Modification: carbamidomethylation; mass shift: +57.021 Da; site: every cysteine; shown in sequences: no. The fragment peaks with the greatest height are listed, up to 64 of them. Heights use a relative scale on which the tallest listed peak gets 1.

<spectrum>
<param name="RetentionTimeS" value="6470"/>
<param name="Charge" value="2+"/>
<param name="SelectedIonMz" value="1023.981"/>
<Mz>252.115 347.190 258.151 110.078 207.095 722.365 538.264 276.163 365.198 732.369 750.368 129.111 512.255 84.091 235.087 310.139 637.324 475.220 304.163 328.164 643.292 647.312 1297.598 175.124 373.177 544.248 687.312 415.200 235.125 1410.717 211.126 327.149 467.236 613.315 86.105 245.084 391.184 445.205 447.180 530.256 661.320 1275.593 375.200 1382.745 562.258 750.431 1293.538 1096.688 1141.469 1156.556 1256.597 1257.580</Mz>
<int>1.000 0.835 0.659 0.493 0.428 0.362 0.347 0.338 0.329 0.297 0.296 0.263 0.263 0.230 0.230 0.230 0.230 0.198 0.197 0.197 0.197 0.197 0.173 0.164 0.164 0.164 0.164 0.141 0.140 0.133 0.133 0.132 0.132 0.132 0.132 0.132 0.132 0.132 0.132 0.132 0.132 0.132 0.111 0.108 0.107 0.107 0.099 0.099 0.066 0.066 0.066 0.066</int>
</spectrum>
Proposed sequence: HNLFTHPTEFSVVFDEK
Certainty: almost certain
Next best: none close
Modifications: none; Formula: C95H135N23O28; Theoretical neutral mass: 2045.9847 Da; Explained intensity: 57%; Backbone bonds with an ion: 9 of 16; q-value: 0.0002; Precursor neutral mass: 2045.947 Da; Order taken from the database: H1-N2, P7-V12, E16-K17
Fragment ions:
252.115	b2
347.190	b3-H2O
258.151	y2-H2O
538.264	y4
276.163	y2
365.198	b3
732.369	b6-H2O
750.368	b6
512.255	b4
235.087	b2-NH3
637.324	y5
475.220	internal PTEF
647.312	b11-H2O 2+
1297.598	y11
373.177	y3-H2O
235.125	internal HP
1410.717	b12
613.315	b5
245.084	internal DE
391.184	y3
530.256	b9-H2O 2+
661.320	internal PTEFSV
562.258	internal PTEFS

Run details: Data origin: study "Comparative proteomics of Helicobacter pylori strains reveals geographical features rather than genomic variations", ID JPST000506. Recorded for this sample: organism: Helicobacter pylori. The proteins underwent trypsin digestion.